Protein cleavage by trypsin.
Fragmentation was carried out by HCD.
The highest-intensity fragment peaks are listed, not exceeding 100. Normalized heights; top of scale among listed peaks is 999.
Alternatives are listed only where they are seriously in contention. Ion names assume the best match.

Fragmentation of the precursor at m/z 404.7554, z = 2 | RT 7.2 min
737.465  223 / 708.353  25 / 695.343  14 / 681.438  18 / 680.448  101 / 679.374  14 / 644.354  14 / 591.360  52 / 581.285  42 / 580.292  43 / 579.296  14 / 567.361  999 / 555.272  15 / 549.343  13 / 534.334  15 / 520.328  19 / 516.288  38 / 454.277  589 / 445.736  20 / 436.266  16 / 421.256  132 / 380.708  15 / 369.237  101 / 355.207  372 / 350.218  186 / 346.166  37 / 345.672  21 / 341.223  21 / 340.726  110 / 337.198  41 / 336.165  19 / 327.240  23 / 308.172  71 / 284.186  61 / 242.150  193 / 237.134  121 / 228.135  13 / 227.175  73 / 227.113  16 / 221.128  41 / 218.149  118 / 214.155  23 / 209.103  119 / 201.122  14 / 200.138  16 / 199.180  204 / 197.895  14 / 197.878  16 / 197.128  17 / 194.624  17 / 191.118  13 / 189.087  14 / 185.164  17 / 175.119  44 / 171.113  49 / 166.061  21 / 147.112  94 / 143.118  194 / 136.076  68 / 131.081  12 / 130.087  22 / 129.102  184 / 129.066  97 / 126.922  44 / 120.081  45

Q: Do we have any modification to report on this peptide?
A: No, none to report.

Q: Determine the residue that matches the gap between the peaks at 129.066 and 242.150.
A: The residue mass of leucine or isoleucine (L/I) is 113.084, which matches the gap of 113.084.

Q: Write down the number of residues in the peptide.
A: 8 residues.

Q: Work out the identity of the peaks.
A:
mz,ion
147.11,y1 +K
218.15,y2 +A
355.21,y3 +H
454.28,y4 +V
567.36,y5 +I
284.19,y5^2
680.45,y6 +I
340.73,y6^2
737.47,y7 +G
369.24,y7^2
129.07,b2 +AG
242.15,b3 +I
591.36,b6 +IVH
129.10,y1-18
130.09,y1-17
200.14,y2-18
201.12,y2-17
337.20,y3-18
436.27,y4-18
214.16,a3
143.12,int. GI-28
171.11,int. GI
199.18,int. II-28
209.10,int. HA
227.18,int. II
237.13,int. VH
308.17,int. VHA
350.22,int. IVH
421.26,int. IVHA

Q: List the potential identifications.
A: AGIIVHAK, probability 0.99

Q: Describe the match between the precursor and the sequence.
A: The deviation from the calculated m/z of 404.7556 is -0.5 ppm.